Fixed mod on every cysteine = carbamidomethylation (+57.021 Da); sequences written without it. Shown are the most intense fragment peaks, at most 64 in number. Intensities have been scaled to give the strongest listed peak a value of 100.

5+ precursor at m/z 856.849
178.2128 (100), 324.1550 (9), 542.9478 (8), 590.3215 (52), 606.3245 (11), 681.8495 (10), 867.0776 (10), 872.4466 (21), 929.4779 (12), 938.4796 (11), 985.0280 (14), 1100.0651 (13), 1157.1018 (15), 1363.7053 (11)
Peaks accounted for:
y8 872.4466
y11(2+) 590.3215
y13 1363.7053
y20(2+) 985.0280
b16(2+) 938.4796
b19(2+) 1100.0651
b16-H2O(2+) 929.4779
int PPE 324.1550
Top candidate: FVHK[GG]EGLMVGHQPSTLPPELPSGPPGLPSPPLPEEALGTR
Chance of being right: 0.60
Runners-up: another sequence or form (prob. 0.40)
Observed mass: 4279.209 Da

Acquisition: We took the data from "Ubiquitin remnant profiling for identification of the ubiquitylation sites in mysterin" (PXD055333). Sampled organism(s): Homo sapiens. Recorded for this sample: strain: HEK293T; material: cells; genotype: mysterin ATPase mutant (K2426A/K2775A) overexpression; extract: K-ε-GG ubiquitin remnant peptide enrichment. Proteins were cut into peptides with trypsin. The mass spectrometer used was Orbitrap Fusion Lumos, with HCD as the fragmentation method.